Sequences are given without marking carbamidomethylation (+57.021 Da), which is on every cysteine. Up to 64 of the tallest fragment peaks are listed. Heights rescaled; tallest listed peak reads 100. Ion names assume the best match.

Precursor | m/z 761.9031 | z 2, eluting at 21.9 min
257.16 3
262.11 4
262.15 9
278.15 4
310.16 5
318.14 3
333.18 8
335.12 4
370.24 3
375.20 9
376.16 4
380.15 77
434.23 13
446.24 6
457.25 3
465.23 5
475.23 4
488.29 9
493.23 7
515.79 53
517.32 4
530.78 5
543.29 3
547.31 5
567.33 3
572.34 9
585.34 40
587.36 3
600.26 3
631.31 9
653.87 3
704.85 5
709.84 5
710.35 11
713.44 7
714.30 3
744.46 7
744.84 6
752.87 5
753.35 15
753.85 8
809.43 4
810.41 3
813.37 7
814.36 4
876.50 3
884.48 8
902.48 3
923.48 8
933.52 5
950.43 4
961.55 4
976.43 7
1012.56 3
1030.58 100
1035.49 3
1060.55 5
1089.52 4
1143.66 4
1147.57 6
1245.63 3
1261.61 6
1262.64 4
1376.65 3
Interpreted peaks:
* 278.15 = y(2)
* 318.14 = int(PGY)
* 380.15 = b(3)
* 446.24 = int(PGYK)
* 465.23 = a(4)
* 488.29 = y(4)
* 493.23 = b(4)
* 515.79 = y(9) 2+
* 543.29 = int(PGYKP)
* 572.34 = y(10) 2+
* 585.34 = y(5)
* 653.87 = y(11) 2+
* 713.44 = y(6)
* 876.50 = y(7)
* 933.52 = y(8)
* 1030.58 = y(9)
* 1143.66 = y(10)
Sequences that fit:
1. SEYLPGYKPPLMK, 99%
PTMs: none
Intensity explained: 57%
Bonds covered: 9 of 12
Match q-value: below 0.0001
Protein match: Immunity MXAN-0049 protein domain-containing protein (MXAN_2099, Q1DAJ6)
Precursor neutral mass: 1521.792 Da

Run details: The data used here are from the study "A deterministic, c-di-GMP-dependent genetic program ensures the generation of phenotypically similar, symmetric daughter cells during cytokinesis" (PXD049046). The sample was sourced from Myxococcus xanthus. Conditions of this sample: material: cells; treatment: biotin 100 µM and cephalexin 35 µg/ml; time: 4 h; medium: 1% CTT liquid medium; extract: streptavidin enrichment of biotinylated proteins, on-bead tryptic digest. Enzyme: trypsin. Instrument: Orbitrap Exploris 480; fragmentation: HCD.